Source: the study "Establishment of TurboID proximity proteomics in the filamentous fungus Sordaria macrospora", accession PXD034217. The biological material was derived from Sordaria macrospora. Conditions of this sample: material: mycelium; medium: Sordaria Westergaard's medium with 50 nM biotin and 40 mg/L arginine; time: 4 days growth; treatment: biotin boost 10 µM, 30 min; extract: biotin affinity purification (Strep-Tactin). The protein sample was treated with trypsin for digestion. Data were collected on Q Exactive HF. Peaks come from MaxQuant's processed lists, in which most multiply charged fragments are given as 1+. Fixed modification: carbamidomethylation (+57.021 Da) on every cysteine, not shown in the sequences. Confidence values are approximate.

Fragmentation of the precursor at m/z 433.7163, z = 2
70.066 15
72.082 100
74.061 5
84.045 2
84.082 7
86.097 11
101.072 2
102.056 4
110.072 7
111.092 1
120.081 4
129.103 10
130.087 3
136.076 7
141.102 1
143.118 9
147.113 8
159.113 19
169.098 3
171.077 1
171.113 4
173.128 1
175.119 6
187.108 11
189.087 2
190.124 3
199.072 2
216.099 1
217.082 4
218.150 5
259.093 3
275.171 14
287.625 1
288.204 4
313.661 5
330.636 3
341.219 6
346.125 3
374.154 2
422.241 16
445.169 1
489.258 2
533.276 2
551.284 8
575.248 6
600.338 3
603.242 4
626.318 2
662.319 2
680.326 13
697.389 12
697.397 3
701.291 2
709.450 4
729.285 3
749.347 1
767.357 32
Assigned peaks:
* 147.113 = y1+ +K
* 218.150 = y2+ +A
* 275.171 = y3+ +G
* 422.241 = y4+ +F
* 551.284 = y5+ +E
* 680.326 = y6+ +E
* 767.357 = y7+ +S
* 187.108 = b2+ +VS
* 129.103 = y1-H2O+
* 130.087 = y1-NH3+
* 533.276 = y5-H2O+
* 662.319 = y6-H2O+
* 749.347 = y7-H2O+
* 169.098 = b2-H2O+
* 159.113 = a2+
* 189.087 = SE-CO internal
* 199.072 = SE-H2O internal
* 217.082 = SE internal
* 259.093 = EE internal
* 346.125 = SEE internal
* 72.082 = V immonium
* 84.045 = E-H2O immonium
* 84.082 = K-NH3 immonium
* 102.056 = E immonium
* 120.081 = F immonium
Candidate: VSEEFGAK, 0.99
Elemental formula: C38H59N9O14 | Share of listed intensity explained: 67% | Bond coverage: 7 of 7 | Protein's organism: Sordaria macrospora